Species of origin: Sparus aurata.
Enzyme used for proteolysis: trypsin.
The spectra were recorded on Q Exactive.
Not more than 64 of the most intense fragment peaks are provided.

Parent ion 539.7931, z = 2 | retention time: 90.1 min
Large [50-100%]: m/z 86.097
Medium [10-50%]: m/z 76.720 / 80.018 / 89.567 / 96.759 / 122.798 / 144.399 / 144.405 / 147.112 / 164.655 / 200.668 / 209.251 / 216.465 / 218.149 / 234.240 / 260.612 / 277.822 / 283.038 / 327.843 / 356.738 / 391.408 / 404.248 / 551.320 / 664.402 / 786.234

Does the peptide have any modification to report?
No, there is none to report.

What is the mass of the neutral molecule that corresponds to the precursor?
Neutral mass = 2 × (m/z − 1.00728) = 1077.572 Da.

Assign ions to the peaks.
147.112 y1 +K, 218.149 y2 +A, 404.248 y4 +SV, 551.320 y5 +F, 664.402 y6 +L, 86.097 imm(L/I)

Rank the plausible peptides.
EGDLLFSVAK
Reliability: 0.99

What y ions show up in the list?
y1, y2, y4, y5 and y6.